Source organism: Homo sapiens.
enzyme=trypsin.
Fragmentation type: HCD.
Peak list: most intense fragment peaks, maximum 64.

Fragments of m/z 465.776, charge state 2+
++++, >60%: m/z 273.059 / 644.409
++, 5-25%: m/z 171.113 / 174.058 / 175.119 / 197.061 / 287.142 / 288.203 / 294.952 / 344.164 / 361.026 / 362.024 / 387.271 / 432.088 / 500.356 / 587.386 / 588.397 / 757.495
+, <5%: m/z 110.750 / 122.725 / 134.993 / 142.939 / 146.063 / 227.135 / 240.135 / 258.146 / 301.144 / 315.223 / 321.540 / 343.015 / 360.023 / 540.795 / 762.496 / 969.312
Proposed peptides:
* (ac)-MLGSLVLR - 99%
Bond coverage: 7 of 7
Protein match: Mitochondrial disaggregase (CLPB, Q9H078)
Stretches of unproven order: none
Explained peaks: {"a1": 146.063, "LG internal": 171.113, "b1": 174.058, "y1": 175.119, "LGS-H2O internal": 240.135, "LGS internal": 258.146, "b2": 287.142, "y2": 288.203, "b3": 344.164, "y3": 387.271, "y4": 500.356, "y5": 587.386, "y6": 644.409, "y7": 757.495}